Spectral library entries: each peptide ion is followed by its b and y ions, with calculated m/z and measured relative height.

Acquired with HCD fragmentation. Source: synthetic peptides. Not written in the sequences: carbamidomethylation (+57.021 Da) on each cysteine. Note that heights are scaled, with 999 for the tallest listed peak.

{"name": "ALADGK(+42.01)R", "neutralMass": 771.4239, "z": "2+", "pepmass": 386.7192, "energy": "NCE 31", "masses": [175.1190, 185.1284, 256.1656, 345.2245, 402.2459, 517.2729, 588.3100, 701.3940], "heights": [120, 280, 10, 10, 509, 340, 999, 30], "ann": ["y1", "b2", "b3", "y2", "y3", "y4", "y5", "y6"]}

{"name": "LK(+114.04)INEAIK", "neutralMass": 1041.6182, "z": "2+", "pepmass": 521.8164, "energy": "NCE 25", "masses": [147.1128, 260.1969, 331.2340, 356.2292, 460.2766, 465.2744, 469.3133, 574.3195, 687.4036, 712.3988, 783.4359, 896.5200, 929.5414], "heights": [290, 80, 80, 260, 60, 400, 90, 200, 999, 70, 120, 250, 130], "ann": ["y1", "y2", "y3", "b2", "y4", "y7(2+)", "b3", "y5", "y6", "b5", "b6", "b7", "y7"]}

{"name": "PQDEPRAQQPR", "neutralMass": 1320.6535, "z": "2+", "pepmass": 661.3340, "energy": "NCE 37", "masses": [175.1190, 226.1186, 272.1717, 341.1456, 400.2303, 426.7436, 470.1881, 491.2649, 525.7518, 528.2889, 548.7783, 599.3260, 612.8076, 723.3420, 852.4799, 922.4377, 1050.4963], "heights": [91, 151, 121, 151, 61, 999, 91, 424, 30, 30, 61, 91, 61, 30, 30, 61, 121], "ann": ["y1", "b2", "y2", "b3", "y3", "y7(2+)", "b4", "y8(2+)", "b9(2+)", "y4", "y9(2+)", "y5", "y10(2+)", "b6", "y7", "b8", "b9"]}

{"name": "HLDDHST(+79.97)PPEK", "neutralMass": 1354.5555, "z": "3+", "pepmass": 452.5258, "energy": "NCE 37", "masses": [147.1128, 251.1503, 276.1554, 309.6352, 353.1512, 366.1772, 373.2082, 443.6582, 470.2609, 481.2041, 618.2631, 651.2750], "heights": [480, 470, 110, 490, 160, 200, 420, 100, 819, 999, 240, 90], "ann": ["y1", "b2", "y2", "b5(2+)", "b6(2+)", "b3", "y3", "b7(2+)", "y4", "b4", "b5", "y5"]}

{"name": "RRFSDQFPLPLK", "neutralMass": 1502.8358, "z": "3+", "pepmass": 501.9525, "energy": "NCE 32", "masses": [147.1128, 260.1969, 331.6721, 357.2496, 395.7014, 469.2356, 517.7620, 567.3865, 574.3040, 622.8304, 662.3369, 679.3724, 790.3954, 937.4639], "heights": [240, 60, 210, 170, 160, 589, 340, 40, 999, 160, 70, 140, 10, 20], "ann": ["y1", "y2", "b5(2+)", "y3", "b6(2+)", "b7(2+)", "b8(2+)", "y5", "b9(2+)", "b10(2+)", "b5", "b11(2+)", "b6", "b7"]}